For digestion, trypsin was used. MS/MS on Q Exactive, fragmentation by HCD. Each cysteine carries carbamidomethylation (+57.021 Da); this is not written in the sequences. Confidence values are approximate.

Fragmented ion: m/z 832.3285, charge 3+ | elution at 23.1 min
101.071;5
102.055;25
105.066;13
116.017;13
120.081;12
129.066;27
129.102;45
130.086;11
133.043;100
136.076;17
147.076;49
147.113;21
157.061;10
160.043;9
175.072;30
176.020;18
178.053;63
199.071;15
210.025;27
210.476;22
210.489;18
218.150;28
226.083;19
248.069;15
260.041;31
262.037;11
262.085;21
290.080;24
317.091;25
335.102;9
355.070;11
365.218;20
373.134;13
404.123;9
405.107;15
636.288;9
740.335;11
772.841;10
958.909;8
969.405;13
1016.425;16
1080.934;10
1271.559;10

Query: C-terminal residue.
K (lysine).

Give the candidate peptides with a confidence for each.
1. SSCEDENECLSSKNDCSQFAK: 99%

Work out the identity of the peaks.
m/z 147.113: y1
m/z 218.150: y2
m/z 365.218: y3
m/z 740.335: y6
m/z 969.405: y8
m/z 1271.559: y11
m/z 636.288: y11++
m/z 772.841: y13++
m/z 958.909: y16++
m/z 1016.425: y17++
m/z 1080.934: y18++
m/z 175.072: b2
m/z 335.102: b3
m/z 129.102: y1-H2O
m/z 130.086: y1-NH3
m/z 157.061: b2-H2O
m/z 317.091: b3-H2O
m/z 147.076: a2
m/z 373.134: int(ENE)
m/z 404.123: int(NEC)
m/z 405.107: int(CED)
m/z 101.071: imm. Q
m/z 102.055: imm. E
m/z 120.081: imm. F
m/z 133.043: imm. C(cam)

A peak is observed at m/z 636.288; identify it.
The signal at m/z 636.288 corresponds to y11++, namely the last 11 residues (SSKNDCSQFAK), charge 2+.

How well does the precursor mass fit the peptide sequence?
Compared with the calculated m/z (832.3300), the error amounts to -1.8 ppm.